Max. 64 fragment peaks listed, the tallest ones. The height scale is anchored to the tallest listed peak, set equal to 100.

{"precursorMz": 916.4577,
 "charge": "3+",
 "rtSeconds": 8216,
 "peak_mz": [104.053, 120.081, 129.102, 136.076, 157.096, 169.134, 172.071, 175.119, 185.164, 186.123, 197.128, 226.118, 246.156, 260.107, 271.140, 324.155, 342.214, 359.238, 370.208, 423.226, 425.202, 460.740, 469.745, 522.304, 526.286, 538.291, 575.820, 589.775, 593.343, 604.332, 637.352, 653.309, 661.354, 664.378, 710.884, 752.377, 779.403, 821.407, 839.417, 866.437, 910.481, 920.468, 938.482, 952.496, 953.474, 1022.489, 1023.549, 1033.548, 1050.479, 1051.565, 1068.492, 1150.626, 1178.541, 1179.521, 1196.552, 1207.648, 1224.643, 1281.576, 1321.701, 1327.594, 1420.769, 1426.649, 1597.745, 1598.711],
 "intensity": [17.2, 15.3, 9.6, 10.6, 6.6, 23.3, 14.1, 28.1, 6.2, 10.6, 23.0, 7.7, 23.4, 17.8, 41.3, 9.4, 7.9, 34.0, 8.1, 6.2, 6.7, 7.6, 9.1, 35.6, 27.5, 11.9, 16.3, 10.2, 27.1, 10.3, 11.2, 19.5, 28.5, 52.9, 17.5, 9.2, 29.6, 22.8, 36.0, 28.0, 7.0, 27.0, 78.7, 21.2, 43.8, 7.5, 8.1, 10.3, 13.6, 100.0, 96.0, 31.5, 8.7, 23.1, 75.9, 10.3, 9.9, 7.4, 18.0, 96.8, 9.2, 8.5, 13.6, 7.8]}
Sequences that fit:
1) VPPETIDSVIVGNVMQS(+27.99)SSDAAYLAR - 0.80
2) PVPETIDSVIVGNVMQS(+27.99)SSDAAYLAR - 0.10
The order of two neighbouring residues is in doubt.
Peak identities, assuming the first:
175.12	y(1)+
246.16	y(2)+
359.24	y(3)+
522.30	y(4)+
593.34	y(5)+
664.38	y(6)+
779.40	y(7)+
866.44	y(8)+
953.47	y(9)+
1068.49	y(10)+
1196.55	y(11)+
1327.59	y(12)+
1426.65	y(13)+
1597.75	y(15)+
197.13	b(2)+
423.23	b(4)+
637.35	b(6)+
752.38	b(7)+
839.42	b(8)+
938.48	b(9)+
1051.57	b(10)+
1150.63	b(11)+
1207.65	b(12)+
1321.70	b(13)+
1420.77	b(14)+
342.21	y(3)-NH3+
425.20	y(8)-NH3++
1050.48	y(10)-H2O+
1178.54	y(11)-H2O+
1179.52	y(11)-NH3+
589.78	y(11)-H2O++
821.41	b(8)-H2O+
920.47	b(9)-H2O+
1033.55	b(10)-H2O+
169.13	a(2)+
910.48	a(9)+
129.10	int. VG-CO
157.10	int. VG
172.07	int. GN
260.11	int. MQ
271.14	int. VGN
324.16	int. PPE
370.21	int. VGNV
538.29	int. PPETI
653.31	int. PPETID
104.05	immonium M
136.08	immonium Y

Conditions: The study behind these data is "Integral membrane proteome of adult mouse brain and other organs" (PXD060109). The origin of the sample is Mus musculus. Proteolysis was carried out with trypsin.